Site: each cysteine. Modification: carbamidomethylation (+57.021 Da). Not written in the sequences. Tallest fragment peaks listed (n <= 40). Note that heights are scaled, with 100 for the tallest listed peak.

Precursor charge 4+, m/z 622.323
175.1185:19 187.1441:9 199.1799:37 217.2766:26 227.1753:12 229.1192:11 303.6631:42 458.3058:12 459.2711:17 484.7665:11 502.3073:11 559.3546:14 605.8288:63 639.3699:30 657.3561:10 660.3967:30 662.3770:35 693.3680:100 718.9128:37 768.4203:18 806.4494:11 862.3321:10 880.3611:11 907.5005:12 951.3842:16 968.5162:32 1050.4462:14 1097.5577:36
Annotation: 175.1185 is y1; 199.1799 is int. LI-CO; 227.1753 is int. LI; 484.7665 is y8^2+; 502.3073 is y4; 605.8288 is y10^2+; 639.3699 is y5; 662.3770 is y11^2+; 718.9128 is y12^2+; 768.4203 is y6; 862.3321 is b9-H2O; 880.3611 is b9; 951.3842 is b10; 968.5162 is y8; 1050.4462 is b11; 1097.5577 is y9
Suggested sequence: N(deam)GFVM(ox)GEGAAVLILESLEHAQKR (prob. 90%)
Modifications: deamidation on N1 and oxidation on M5
Monoisotopic mass: 2485.2635 Da
Cleavages seen: 11 of 22
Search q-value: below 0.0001
Protein match: 3-oxoacyl-[acyl-carrier-protein] synthase 2 (fabF, A0AAX1K2D4)
Residues: 227-249
Organism: Streptococcus mutans
Observed mass: 2485.263 Da

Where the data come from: Material from Streptococcus mutans serotype C was analysed. Experimental condition: material: cytoplasmic membrane; medium: Terleckyj defined medium; genotype: wild type. Peptides were generated by digestion with trypsin. The instrument was Q Exactive HF.